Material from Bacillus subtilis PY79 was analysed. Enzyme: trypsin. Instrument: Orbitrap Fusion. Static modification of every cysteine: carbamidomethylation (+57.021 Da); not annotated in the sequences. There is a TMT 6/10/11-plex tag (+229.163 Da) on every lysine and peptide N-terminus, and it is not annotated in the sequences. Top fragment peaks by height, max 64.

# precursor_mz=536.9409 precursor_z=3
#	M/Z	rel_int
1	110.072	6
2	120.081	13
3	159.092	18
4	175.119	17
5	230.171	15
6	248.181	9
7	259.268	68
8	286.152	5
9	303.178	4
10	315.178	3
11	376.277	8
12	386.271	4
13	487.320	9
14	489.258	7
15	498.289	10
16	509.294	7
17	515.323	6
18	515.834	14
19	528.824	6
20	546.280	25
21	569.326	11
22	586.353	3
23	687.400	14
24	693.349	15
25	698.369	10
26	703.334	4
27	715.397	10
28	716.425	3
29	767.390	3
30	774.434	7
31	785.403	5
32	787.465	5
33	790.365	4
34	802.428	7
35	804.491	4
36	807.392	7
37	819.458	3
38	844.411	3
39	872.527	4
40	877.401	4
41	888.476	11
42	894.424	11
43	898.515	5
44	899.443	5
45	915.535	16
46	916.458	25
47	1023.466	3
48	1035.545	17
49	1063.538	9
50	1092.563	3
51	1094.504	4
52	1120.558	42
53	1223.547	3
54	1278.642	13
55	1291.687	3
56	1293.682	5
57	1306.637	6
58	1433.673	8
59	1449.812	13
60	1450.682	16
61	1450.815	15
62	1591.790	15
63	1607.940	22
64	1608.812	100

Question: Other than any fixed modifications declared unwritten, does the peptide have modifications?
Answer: Nope.

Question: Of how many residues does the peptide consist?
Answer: 11 amino acid residues.

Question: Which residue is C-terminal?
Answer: Residue: arginine (R).

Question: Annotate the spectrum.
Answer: 175.119 y1; 303.178 y2; 489.258 y3; 546.280 y4; 693.349 y5; 807.392 y6; 894.424 y7; 1023.466 y8; 1094.504 y9; 1223.547 y10; 386.271 b1; 586.353 b3; 715.397 b4; 802.428 b5; 1063.538 b7; 1120.558 b8; 1306.637 b9; 286.152 y2-NH3; 790.365 y6-NH3; 877.401 y7-NH3; 498.289 b2-NH3; 569.326 b3-NH3; 698.369 b4-NH3; 785.403 b5-NH3; 899.443 b6-NH3; 487.320 a2; 687.400 a4; 774.434 a5; 1035.545 a7; 1092.563 a8; 1278.642 a9; 1608.812 precursor; 120.081 immonium F; 159.092 immonium W; 230.171 intact tag

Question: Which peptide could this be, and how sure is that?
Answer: REAESNFGWQR [firm, 99%]

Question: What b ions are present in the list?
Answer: b1, b3, b4, b5, b7, b8 and b9.

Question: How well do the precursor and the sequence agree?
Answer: Referenced to the computed m/z of 536.9409, the error is +0.1 ppm.